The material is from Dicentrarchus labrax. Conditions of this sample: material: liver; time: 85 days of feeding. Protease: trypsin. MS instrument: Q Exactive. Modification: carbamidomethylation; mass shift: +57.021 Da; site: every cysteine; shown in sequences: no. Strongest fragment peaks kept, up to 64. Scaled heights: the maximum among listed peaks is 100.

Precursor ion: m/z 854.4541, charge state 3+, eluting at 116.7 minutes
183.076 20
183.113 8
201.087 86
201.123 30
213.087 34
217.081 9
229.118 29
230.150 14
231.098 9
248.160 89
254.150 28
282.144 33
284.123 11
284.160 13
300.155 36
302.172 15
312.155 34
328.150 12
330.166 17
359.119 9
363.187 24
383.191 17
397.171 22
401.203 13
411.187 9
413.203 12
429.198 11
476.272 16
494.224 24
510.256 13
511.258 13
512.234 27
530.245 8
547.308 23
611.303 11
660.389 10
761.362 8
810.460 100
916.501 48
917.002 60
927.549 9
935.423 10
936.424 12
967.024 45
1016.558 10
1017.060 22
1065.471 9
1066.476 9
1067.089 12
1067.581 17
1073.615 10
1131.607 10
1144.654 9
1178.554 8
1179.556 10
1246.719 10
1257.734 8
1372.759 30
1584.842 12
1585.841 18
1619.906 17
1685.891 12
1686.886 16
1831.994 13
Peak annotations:
- y2 +TK, 248.160
- y3 +D, 363.187
- y4 +L, 476.272
- y5 +A, 547.308
- y6 +I, 660.389
- y9 +PVA, 927.549
- y11 +YR, 1246.719
- y14 +PLY, 1619.906
- y14^2+, 810.460
- y16 +PD, 1831.994
- y16^2+, 916.501
- y17^2+ +T, 967.024
- y18^2+ +V, 1016.558
- y19^2+ +T, 1067.089
- y20^2+ +E, 1131.607
- b2 +EA, 201.087
- b3 +V, 300.155
- b4 +E, 429.198
- b5 +T, 530.245
- y2-18, 230.150
- b2-18, 183.076
- b3-18, 282.144
- b4-18, 411.187
- b5-18, 512.234
- b6-18, 611.303
- a4, 401.203
- internal TV-18, 183.113
- internal TV, 201.123
- internal PD, 213.087
- internal DT, 217.081
- internal VE, 229.118
- internal ET, 231.098
- internal TVT-18, 284.160
- internal TVT, 302.172
- internal VET-18, 312.155
- internal VET, 330.166
- internal VTPD, 413.203
- y16^2+ isotope, 917.002
- y18^2+ isotope, 1017.060
Top hit: EAVETVTPDPLYYRPVAIALDTK (confidence 99%)
Mods: none
Molecular formula: C117H185N27O37
Mass error: -0.8 ppm
Backbone bonds with an ion: 14 of 22
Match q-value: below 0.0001
Protein: Pyruvate kinase (pklr, A0A8C4E580)
Location: 210-232
Order taken from the database: E1-A2, P8-D9, P10-Y12, Y13-R14, P15-A17, T22-K23